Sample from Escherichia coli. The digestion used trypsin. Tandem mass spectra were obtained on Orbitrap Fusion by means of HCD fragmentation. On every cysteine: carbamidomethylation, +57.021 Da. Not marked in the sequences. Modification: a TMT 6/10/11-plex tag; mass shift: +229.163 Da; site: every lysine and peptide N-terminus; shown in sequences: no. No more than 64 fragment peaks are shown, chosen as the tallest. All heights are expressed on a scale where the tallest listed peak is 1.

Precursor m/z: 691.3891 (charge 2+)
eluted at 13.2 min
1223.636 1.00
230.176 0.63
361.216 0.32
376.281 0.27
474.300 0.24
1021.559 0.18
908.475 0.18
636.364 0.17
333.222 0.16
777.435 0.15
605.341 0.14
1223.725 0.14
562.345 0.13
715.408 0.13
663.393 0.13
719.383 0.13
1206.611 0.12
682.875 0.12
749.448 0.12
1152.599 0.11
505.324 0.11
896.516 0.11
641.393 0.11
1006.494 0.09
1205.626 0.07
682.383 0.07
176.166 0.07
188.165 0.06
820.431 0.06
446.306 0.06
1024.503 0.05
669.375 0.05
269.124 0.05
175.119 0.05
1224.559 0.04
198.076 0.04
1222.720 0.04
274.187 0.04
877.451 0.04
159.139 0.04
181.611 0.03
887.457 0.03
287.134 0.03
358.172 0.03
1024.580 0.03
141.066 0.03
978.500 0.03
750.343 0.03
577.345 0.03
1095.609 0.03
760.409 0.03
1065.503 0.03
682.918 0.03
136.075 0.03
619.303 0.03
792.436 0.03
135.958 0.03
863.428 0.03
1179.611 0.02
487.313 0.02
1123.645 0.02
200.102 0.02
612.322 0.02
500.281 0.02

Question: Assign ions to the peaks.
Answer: 376.281 y1 +K; 505.324 y2 +E; 562.345 y3 +G; 663.393 y4 +T; 777.435 y5 +N; 908.475 y6 +M; 1021.559 y7 +L; 361.216 b1 +M; 474.300 b2 +L; 605.341 b3 +M; 719.383 b4 +N; 820.431 b5 +T; 877.451 b6 +G; 1006.494 b7 +E; 487.313 y2-H2O; 760.409 y5-NH3; 333.222 a1; 446.306 a2; 577.345 a3; 792.436 a5; 978.500 a7; 682.383 parent-H2O++; 682.875 parent-NH3++

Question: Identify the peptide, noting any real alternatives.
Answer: MLMNTGEK (firm)

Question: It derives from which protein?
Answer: Glycerol kinase (glpK, P0A6F4), residues 272 to 279.

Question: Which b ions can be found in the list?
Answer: b1, b2, b3, b4, b5, b6 and b7.